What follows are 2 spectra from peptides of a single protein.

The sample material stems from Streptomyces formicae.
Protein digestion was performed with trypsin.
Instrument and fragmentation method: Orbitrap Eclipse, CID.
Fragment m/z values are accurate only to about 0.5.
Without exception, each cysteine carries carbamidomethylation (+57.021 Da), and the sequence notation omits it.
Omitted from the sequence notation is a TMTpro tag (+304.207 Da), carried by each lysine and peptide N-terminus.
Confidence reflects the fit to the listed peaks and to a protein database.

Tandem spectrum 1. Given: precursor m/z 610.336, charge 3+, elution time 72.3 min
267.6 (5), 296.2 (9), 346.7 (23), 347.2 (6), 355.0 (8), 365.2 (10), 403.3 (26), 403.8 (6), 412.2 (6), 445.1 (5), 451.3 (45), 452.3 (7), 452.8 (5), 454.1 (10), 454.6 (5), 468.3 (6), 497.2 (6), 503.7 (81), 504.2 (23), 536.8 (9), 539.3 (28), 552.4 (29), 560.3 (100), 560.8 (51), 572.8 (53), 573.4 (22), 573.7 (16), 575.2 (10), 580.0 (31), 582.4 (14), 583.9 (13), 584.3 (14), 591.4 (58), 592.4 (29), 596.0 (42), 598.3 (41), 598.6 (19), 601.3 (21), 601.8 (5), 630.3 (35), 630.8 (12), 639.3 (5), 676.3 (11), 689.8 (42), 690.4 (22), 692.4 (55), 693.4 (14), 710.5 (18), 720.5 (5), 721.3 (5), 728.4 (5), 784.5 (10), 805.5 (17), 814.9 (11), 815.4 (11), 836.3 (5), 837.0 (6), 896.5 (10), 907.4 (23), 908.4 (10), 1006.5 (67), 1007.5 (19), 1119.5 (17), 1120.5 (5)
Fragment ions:
451.3: y1
552.4: y2
710.5: y4
412.2: y5++
721.3: b4
907.4: b5
454.1: b5++
1006.5: b6
503.7: b6++
1119.5: b7
560.3: b7++
639.3: b9++
689.8: b10++
452.8: y6-H2O++
445.1: b5-H2O++
601.8: b8-H2O++
630.3: b9-H2O++
452.3: y1 iso1
908.4: b5 iso1
1007.5: b6 iso1
1120.5: b7 iso1
Matches:
1. EGDDWVITGTK, probability 0.99

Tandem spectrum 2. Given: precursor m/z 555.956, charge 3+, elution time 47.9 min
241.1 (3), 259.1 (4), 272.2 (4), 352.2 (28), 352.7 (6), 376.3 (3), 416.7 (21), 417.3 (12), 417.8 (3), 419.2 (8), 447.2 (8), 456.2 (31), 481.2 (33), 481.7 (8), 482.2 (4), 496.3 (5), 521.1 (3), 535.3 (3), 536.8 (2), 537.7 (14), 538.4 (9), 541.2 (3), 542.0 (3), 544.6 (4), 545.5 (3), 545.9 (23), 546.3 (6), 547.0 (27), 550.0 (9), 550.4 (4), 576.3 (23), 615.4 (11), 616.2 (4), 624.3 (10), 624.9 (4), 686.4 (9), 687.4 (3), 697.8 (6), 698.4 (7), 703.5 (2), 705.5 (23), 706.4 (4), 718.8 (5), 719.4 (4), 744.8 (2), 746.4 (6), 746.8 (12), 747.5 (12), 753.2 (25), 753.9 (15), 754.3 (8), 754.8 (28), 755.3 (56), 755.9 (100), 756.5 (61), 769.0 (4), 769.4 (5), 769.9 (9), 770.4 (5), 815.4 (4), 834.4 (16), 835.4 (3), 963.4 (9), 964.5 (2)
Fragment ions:
272.2: y2
419.2: y3
703.5: y6
352.2: y6++
416.7: y7++
481.2: y8++
545.9: y9++
376.3: b1
447.2: b2
576.3: b3
705.5: b4
834.4: b5
963.4: b6
624.3: b9++
697.8: b10++
746.8: b11++
686.4: y6-NH3
615.4: y5-NH3 or b9-H2O++
550.0: p-H2O+++
706.4: b4 iso1
835.4: b5 iso1
964.5: b6 iso1
Matches:
1. AAEEEEAGRFPR, probability 0.99

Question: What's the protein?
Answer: Butyryl-CoA dehydrogenase (KY5_1171c, A0A291Q396).

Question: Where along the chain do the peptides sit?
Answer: AAEEEEAGRFPR (37-48), EGDDWVITGTK (152-162).

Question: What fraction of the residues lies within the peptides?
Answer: Coverage 6% (23/390 residues).